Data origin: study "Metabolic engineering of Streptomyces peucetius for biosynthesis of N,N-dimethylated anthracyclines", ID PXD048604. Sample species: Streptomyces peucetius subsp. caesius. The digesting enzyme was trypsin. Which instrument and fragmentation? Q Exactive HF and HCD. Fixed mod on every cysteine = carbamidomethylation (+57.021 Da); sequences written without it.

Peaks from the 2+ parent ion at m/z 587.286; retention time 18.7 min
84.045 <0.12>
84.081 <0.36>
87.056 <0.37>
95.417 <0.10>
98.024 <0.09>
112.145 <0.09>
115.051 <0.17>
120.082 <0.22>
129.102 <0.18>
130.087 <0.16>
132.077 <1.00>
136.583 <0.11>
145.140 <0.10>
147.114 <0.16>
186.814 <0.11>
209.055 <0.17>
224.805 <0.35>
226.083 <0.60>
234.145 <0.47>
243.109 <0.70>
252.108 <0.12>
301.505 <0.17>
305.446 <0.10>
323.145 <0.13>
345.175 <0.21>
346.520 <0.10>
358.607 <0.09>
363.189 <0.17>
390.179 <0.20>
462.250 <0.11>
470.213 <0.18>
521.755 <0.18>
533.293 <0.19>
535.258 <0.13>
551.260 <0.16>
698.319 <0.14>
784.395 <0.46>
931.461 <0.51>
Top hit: NQFGGHAVESK
Match confidence: 0.99
PTMs: none; Formula: C50H76N16O17; Theoretical neutral mass: 1172.5574 Da; Bonds covered: 7 of 10; Protein: Decarboxylating 6-phosphogluconate dehydrogenase (gnd, A0ABY6I8G8); Order not shown by the fragments: N1-Q2, G4-H6
Fragment assignments: 84.045 = immonium E-18; 84.081 = immonium K-17; 87.056 = a1; 115.051 = int. GG; 120.082 = immonium F; 129.102 = y1-18; 130.087 = y1-17; 147.114 = y1; 226.083 = b2-17; 234.145 = y2; 243.109 = b2; 252.108 = int. GGH; 323.145 = int. GGHA; 345.175 = y3-18; 363.189 = y3; 390.179 = b3; 462.250 = y4; 521.755 = y10-17^2+; 533.293 = y5; 784.395 = y8; 931.461 = y9